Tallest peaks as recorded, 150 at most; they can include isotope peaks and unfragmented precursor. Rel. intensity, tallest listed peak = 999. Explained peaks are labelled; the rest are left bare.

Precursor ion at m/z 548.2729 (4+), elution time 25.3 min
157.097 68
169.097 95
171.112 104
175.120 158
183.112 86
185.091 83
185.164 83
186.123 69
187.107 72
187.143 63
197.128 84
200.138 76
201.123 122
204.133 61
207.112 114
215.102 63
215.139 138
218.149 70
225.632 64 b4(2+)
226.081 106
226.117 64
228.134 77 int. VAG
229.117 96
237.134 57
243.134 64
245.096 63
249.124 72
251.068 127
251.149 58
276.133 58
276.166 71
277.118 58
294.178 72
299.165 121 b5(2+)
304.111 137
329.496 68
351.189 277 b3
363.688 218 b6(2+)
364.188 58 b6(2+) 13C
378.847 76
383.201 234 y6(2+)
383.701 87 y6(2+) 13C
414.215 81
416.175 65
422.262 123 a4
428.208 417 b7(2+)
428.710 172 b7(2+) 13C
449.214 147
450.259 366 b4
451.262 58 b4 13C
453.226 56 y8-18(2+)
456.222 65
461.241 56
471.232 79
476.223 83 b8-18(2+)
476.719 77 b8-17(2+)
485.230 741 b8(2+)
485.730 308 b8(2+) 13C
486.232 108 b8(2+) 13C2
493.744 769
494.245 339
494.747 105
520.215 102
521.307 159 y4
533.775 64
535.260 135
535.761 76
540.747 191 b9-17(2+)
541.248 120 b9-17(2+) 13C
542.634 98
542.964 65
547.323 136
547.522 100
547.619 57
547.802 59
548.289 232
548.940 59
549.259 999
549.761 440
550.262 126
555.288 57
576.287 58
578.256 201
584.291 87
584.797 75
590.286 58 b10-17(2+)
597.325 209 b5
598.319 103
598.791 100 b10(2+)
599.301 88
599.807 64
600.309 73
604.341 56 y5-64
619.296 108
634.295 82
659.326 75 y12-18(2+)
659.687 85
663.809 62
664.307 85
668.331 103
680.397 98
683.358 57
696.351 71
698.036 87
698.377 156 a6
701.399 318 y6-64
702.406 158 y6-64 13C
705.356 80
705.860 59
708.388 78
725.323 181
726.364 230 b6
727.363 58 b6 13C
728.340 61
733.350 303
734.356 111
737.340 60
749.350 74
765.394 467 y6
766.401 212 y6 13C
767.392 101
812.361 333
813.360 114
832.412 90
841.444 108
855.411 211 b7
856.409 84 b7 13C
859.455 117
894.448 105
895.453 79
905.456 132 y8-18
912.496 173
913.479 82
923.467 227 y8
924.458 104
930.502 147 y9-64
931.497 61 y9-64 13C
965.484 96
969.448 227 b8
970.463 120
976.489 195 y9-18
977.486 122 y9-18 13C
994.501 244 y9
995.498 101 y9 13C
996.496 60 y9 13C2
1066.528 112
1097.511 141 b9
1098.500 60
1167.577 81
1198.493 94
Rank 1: RGHVFEENQVAGTPM(ox)FQVK
P(correct): 99%
Modified residues: oxidation on M15 | Molecular formula: C96H148N28O29S | Calculated mass: 2189.0688 Da | Mass error: -2.9 ppm | Matched intensity: 41% | Bond coverage: 11 of 18
Probable co-eluting peptide: VAFKGDDVSFEC(cam)AAK (3+), giving 171.112: b2, 218.149: y2, 449.214: y4, 578.256: y5, 725.323: y6, 733.350: b7, 812.361: y7, 832.412: b8

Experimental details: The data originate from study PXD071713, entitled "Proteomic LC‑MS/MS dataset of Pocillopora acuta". The biological source of the sample is Pocillopora acuta. The study asks which coral proteins change at the onset of metamorphosis, from swimming planula to the metamorphosis-committed settler (stage 4). Pools of larvae from distinct brooding Pocillopora acuta parent colonies were sampled at both stages to consider maternal carry-over effects. Peptides were produced with trypsin as the protease. How were the spectra acquired? On Q Exactive HF, using HCD.